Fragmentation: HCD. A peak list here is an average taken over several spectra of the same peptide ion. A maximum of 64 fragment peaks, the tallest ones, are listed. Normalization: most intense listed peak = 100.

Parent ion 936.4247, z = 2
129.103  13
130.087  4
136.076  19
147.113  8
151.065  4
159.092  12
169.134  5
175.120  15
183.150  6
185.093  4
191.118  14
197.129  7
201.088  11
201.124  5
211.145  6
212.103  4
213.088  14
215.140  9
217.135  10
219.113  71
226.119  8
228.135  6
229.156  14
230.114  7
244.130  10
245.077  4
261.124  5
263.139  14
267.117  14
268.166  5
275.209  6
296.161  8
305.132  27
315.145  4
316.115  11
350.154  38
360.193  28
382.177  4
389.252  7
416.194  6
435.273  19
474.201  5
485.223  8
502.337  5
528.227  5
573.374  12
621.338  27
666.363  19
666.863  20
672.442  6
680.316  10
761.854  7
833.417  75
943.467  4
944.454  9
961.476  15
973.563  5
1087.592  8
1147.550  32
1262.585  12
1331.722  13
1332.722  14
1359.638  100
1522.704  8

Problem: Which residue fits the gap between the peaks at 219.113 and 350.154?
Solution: Difference 131.041, in line with methionine (M) (residue mass 131.040).

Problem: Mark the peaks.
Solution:
* 175.120 = y1 +R
* 435.273 = y3 +FI
* 621.338 = y5 +AD
* 833.417 = y7 +PD
* 961.476 = y8 +Q
* 1147.550 = y9 +W
* 1262.585 = y10 +D
* 1359.638 = y11 +P
* 680.316 = y11^2
* 1522.704 = y12 +Y
* 761.854 = y12^2
* 219.113 = b2 +FA
* 350.154 = b3 +M
* 943.467 = y8-18
* 944.454 = y8-17
* 191.118 = a2
* 185.093 = PD-28 internal
* 213.088 = PD internal
* 226.119 = QP internal
* 261.124 = YP internal
* 315.145 = WQ internal
* 136.076 = immonium Y
* 159.092 = immonium W

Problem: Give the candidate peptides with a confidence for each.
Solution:
1) FAMYPDWQPDADFIR	secure

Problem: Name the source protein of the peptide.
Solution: Replication restart protein DnaT (dnaT, P0A8J2), residues 89 to 103.

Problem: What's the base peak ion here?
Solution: The signal at m/z 1359.638 is annotated y11: the last 11 residues (PDWQPDADFIR), charge 1+.

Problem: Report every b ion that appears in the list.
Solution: b2 and b3.